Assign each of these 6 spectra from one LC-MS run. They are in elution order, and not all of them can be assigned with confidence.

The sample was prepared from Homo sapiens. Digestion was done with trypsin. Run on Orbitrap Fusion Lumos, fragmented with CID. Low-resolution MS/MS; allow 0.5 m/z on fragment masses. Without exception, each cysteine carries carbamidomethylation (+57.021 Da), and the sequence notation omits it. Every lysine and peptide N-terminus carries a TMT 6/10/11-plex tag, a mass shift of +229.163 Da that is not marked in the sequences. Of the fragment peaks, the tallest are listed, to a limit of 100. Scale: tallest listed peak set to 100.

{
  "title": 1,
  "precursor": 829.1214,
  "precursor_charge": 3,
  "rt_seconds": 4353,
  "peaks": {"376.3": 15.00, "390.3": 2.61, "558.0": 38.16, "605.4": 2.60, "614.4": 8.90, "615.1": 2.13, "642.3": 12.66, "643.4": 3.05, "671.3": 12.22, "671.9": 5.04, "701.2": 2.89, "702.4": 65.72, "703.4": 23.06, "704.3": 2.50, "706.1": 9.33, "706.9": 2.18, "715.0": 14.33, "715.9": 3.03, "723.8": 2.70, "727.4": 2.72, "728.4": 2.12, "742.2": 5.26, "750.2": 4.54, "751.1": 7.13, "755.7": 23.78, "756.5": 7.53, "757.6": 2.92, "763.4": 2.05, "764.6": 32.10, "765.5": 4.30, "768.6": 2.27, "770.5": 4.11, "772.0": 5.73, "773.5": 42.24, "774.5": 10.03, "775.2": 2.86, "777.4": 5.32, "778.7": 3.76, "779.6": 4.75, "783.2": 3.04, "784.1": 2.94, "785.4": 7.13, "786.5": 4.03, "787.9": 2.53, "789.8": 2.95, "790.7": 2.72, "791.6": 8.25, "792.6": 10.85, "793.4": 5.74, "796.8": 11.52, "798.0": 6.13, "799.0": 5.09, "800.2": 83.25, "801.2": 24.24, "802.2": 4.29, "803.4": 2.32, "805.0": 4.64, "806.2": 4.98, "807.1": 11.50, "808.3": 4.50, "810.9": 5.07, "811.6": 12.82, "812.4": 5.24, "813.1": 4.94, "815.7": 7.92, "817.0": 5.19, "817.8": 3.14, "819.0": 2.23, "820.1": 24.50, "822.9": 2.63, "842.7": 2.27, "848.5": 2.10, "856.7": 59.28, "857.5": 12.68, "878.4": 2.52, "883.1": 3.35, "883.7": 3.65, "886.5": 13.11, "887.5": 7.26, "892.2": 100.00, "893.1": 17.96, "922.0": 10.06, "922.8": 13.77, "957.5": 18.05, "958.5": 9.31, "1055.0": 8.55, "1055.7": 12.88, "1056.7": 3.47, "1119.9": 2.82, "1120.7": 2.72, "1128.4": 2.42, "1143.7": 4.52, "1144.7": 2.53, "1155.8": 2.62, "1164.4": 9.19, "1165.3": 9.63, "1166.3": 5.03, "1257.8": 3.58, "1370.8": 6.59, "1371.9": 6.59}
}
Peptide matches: {"CHDKDINSVAIAPNDK picked at isotope +1": "very strong"}
Mods: only the fixed ones
Theoretical neutral mass: 2483.3411 Da
Source protein: Transducin beta-like protein 3 (TBL3, Q12788)
Residues the ladder does not order: H2-D3, K4-D5, N14-D15
Explained peaks:
b12^2	892.2
b10^2	800.2
y4	702.4
b11^2	856.7
y5	773.5
b5^2	558.0
b9^2	764.6
y4+i	703.4
y7	957.5
y1	376.3
b8^2	715.0
y6	886.5
b3	642.3
b7^2	671.3
y13^2	922.0
y5+i	774.5
b8-H2O^2	706.1
y7+i	958.5
b6^2 or a3	614.4
b15^2	1055.0
y6+i	887.5
y11	1370.8
y11+i	1371.9
y9	1143.7
y10	1257.8
b3+i	643.4
b1	390.3
y3	605.4
y9+i	1144.7

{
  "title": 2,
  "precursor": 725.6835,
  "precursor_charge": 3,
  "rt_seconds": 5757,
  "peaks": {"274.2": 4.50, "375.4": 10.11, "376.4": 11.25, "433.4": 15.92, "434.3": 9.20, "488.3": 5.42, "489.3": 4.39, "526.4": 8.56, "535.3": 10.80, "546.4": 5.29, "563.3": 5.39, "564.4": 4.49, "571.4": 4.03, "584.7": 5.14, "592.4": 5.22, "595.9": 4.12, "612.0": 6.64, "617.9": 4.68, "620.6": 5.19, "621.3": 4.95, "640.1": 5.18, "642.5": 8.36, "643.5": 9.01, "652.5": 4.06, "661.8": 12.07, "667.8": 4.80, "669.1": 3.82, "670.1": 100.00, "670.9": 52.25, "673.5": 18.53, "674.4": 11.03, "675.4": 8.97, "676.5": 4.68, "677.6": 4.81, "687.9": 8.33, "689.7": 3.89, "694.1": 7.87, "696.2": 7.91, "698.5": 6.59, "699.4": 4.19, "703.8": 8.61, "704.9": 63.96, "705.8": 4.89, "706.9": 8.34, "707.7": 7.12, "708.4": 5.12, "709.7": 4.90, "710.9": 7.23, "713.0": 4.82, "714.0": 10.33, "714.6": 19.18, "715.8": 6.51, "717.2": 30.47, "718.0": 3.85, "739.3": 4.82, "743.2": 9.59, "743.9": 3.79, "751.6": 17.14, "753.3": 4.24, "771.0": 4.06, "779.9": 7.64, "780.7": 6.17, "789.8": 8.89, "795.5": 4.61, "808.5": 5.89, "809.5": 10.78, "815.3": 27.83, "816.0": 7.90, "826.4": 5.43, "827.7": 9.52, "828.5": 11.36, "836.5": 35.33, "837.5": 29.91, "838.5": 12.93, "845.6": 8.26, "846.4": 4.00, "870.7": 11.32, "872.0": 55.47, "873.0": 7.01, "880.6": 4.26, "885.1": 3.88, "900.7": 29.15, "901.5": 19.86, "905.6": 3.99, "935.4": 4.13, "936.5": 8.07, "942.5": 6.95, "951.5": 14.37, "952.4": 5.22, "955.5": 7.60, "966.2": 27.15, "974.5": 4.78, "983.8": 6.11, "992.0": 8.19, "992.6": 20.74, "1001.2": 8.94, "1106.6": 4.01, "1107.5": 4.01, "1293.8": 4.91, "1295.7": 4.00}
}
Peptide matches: {"CSSMMNQGNVYGQITVR picked at isotope +1": "moderate", "CSSMMN[+0.9840]QGNVYGQITVR": "very weak"}
Source protein: Large ribosomal subunit protein mL45 (MRPL45, Q9BRJ2)
Explained peaks for the first candidate:
b10^2	670.1
y7	836.5
b14^2	900.7
y6	673.5
b11^2	751.6
y3	375.4
b5	826.4
y4	488.3
y11^2	617.9
y2	274.2
y8	935.4
y10	1106.6

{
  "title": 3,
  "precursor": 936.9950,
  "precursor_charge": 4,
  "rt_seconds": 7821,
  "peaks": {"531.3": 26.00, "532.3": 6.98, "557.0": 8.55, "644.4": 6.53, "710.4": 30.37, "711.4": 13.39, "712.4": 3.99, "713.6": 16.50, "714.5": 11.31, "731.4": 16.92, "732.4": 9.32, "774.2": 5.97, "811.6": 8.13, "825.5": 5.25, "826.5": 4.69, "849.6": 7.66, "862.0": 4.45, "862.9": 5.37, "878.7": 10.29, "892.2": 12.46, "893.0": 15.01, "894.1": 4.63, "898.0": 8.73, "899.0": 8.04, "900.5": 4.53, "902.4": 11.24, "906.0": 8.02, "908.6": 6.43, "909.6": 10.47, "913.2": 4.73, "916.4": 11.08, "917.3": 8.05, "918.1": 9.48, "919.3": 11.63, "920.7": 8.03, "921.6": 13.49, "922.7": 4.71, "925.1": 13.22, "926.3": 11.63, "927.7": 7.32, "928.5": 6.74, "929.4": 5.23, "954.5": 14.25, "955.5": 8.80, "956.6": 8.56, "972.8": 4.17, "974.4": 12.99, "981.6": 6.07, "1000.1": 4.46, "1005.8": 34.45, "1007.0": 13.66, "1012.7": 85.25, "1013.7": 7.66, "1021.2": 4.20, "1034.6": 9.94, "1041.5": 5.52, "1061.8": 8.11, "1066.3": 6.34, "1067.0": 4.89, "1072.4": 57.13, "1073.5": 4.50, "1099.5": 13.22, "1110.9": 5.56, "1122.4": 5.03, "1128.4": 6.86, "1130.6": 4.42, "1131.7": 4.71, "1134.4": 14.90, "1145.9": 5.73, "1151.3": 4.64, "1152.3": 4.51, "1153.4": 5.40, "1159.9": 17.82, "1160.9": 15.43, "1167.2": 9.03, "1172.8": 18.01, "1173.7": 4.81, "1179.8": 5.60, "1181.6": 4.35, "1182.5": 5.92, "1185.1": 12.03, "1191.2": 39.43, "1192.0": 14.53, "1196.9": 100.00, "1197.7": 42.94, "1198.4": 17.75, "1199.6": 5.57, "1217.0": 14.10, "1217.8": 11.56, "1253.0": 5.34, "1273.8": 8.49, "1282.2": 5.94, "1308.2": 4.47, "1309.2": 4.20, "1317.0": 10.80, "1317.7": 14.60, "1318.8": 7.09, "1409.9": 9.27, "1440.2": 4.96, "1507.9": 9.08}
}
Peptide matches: {"DADLSPVNASIIKENYEKDEDFLSSTR picked at isotope +1": "strong"}
Mods: only the fixed ones
Theoretical neutral mass: 3742.9510 Da
Source protein: Multiple PDZ domain protein (MPDZ, O75970)
Residues the ladder does not order: D1-D3, P6-V7, S10-I11, I12-K13, E14-E17, K18-D19, F22-R27
Explained peaks:
y6	710.4
b3	531.3
b17^2	1159.9
b5	731.4
y8	954.5
y16^2	1217.0
y6+i	711.4
b13^2	892.2
y18^2	1317.0
b5+i	732.4
y8+i	955.5
b7	927.7
b3+i	532.3
b4	644.4
y14^2	981.6
b8	1041.5
y7	825.5
b10-H2O	1181.6

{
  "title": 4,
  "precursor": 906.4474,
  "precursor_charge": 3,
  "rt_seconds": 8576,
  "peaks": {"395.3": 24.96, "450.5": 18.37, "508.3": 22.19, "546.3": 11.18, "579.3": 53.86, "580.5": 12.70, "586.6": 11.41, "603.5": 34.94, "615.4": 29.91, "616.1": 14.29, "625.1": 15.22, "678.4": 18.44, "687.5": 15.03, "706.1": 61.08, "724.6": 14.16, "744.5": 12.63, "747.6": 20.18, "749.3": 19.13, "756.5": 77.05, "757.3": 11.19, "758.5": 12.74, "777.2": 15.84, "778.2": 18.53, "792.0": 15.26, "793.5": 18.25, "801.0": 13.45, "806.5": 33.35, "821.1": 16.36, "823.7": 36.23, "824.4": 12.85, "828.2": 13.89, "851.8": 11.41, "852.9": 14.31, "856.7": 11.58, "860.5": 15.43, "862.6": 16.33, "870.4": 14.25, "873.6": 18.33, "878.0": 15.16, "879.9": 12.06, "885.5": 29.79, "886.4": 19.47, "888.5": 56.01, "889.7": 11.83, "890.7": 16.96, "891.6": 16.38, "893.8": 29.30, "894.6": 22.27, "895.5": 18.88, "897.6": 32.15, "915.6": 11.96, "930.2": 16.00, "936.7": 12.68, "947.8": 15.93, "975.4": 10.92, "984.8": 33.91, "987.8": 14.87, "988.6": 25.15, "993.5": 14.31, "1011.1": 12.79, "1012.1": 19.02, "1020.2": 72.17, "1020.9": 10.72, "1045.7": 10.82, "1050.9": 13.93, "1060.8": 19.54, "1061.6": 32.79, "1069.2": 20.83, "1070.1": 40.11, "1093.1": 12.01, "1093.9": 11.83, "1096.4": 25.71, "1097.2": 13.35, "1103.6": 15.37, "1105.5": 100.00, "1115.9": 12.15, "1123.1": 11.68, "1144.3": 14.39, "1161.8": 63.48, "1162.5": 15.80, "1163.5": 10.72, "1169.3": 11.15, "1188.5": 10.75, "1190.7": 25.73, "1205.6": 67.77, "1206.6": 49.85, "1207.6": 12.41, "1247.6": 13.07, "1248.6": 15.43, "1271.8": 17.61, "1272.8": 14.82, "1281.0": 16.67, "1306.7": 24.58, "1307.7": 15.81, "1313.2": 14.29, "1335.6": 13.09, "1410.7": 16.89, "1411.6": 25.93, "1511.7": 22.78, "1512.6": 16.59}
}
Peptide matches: {"GADLTTEADSGYTPMDLAVALGYR picked at isotope +1": "very strong"}
Mods: only the fixed ones
Theoretical neutral mass: 2715.3265 Da
Source protein: DNA-binding protein RFXANK (RFXANK, O14593)
Residues the ladder does not order: G1-T5, T6-A8, P14-M15, G22-Y23
Explained peaks:
b20^2	1105.5
b13^2	756.5
b18^2	1020.2
y11	1205.6
b21^2	1161.8
b12^2	706.1
y5	579.3
y11+i	1206.6
y11^2	603.5
b17^2	984.8
b10	1190.7
b8	988.6
y3	395.3
y12	1306.7
b13	1511.7
y4	508.3
y7	749.3
y6	678.4
b23^2	1271.8
b12	1410.7
b13+i	1512.6
y8	862.6
y12+i	1307.7
b9	1103.6
b5	687.5
b15^2	870.4
b11	1247.6

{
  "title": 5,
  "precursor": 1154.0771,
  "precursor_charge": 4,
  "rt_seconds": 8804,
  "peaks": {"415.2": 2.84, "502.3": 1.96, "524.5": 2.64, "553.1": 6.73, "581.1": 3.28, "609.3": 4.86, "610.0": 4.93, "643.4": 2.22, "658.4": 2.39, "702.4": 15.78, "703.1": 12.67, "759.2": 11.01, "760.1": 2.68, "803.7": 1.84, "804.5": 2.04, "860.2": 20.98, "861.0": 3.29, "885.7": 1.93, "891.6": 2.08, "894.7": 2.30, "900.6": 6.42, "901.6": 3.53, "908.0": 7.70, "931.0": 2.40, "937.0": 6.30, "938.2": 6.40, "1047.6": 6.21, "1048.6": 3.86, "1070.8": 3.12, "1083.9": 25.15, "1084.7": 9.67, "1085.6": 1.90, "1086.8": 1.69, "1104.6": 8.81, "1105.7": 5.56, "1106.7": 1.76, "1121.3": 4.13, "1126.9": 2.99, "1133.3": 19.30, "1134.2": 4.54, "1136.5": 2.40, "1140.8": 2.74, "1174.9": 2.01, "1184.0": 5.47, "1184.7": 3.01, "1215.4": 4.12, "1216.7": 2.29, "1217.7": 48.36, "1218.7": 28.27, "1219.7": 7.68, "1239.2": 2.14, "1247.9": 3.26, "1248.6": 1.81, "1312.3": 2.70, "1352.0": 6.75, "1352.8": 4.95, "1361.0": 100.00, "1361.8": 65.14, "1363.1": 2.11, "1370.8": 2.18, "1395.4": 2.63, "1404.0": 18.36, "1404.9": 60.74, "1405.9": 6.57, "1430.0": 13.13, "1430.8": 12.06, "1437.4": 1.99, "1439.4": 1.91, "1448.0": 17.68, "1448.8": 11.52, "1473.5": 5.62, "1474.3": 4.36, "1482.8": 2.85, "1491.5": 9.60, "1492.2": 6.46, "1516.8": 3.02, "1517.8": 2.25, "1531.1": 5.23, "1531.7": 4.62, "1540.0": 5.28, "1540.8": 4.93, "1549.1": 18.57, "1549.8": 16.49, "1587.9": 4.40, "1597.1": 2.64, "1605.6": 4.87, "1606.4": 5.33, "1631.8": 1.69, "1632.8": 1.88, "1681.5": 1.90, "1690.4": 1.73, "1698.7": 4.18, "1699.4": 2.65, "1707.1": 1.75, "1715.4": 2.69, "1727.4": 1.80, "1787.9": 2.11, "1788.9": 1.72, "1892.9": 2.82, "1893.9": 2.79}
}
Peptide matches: {"VQADEQFGIWLDSSSPEQTVPYLWSEETPATPIGQAIHR picked at isotope +1": "strong"}
Mods: only the fixed ones
Theoretical neutral mass: 4611.2761 Da
Source protein: Cytoplasmic dynein 1 heavy chain 1 (DYNC1H1, Q14204)
Residues the ladder does not order: V1-D4, E5-Q6, Q18-T19, P21-T31, P32-R39
Explained peaks:
y24^2	1361.0
b9	1217.7
b9+i	1218.7
y19^2	1083.9
b13^2	860.2
y20^2	1133.3
y28^2	1549.1
b10 or y25^2	1404.0
y26^2	1448.0
b10^2	702.4
b11^2	759.2
y27^2	1491.5
b8	1104.6
b6	900.6
b7	1047.6
b8+i	1105.7
y29^2	1605.6
b7+i	1048.6
b6+i	901.6
y22^2	1247.9
b11	1516.8
b15	1892.9
b15+i	1893.9
y23^2	1312.3
b11+i	1517.8
b4	643.4
b14-H2O	1787.9
y8	891.6
b12+i	1632.8
b14-H2O+i	1788.9
b12	1631.8

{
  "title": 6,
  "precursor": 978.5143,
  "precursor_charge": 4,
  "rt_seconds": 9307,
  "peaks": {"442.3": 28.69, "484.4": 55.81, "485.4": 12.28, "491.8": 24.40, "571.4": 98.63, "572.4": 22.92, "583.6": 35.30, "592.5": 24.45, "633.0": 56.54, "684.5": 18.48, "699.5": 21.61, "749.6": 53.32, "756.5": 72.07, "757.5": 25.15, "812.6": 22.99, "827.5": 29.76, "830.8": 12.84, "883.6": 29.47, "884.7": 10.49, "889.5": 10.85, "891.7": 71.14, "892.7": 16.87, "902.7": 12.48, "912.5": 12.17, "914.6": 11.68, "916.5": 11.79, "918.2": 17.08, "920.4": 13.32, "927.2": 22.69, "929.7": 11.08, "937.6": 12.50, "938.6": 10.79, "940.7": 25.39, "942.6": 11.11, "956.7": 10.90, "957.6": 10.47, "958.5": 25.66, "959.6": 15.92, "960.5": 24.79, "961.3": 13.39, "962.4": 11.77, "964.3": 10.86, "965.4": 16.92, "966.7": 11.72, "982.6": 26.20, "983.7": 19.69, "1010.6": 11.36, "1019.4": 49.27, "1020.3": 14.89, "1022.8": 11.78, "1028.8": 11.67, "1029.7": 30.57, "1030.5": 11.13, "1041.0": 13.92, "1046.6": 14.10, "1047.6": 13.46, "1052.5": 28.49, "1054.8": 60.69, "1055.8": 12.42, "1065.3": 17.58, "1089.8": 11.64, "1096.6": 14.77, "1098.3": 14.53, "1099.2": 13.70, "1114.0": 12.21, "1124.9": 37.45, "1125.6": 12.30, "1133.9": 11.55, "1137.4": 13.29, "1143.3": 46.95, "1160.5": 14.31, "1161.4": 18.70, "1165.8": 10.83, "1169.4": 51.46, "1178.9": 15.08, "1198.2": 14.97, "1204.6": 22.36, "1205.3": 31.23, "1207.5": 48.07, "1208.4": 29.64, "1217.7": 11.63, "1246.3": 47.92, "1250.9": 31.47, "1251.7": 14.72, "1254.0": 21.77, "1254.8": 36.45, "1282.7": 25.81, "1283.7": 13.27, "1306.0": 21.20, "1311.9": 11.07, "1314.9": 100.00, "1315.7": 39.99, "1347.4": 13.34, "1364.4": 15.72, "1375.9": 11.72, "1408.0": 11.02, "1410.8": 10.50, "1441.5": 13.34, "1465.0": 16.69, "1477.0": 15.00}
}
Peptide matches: {"AQAALQAVNSVQSGNLALAASAAAVDAGMAMAGQSPVLR picked at isotope +1": "weak", "AQAALQAVNSVQSGN[+0.9840]LALAASAAAVDAGMAMAGQSPVLR": "very weak"}
Explained peaks for the first candidate:
y28^2	1314.9
y5 or b4	571.4
y7	756.5
b20^2	1054.8
y4	484.4
b13^2	749.6
b23^2	1169.4
b19^2	1019.4
y26^2	1207.5
b22-H2O^2	1124.9
y27^2	1250.9
y10 or y22^2	1029.7
y8	827.5
b7	883.6
b8	982.6
b11	1282.7
y9	958.5
y7+i	757.5
b6	812.6
y6	699.5
b8+i	983.7
b5	684.5
y23^2	1065.3
y31^2	1465.0
y9+i	959.6
y29^2	1364.4
y25^2	1178.9
b30^2	1477.0
b9	1096.6
b21^2	1098.3
b27^2	1347.4
b29^2	1441.5
b11+i	1283.7
y20^2	937.6
y4+i	485.4
b28^2	1375.9
y12	1217.7
b22^2	1133.9
b26^2	1311.9
y30^2	1408.0
b12	1410.8
b7+i	884.7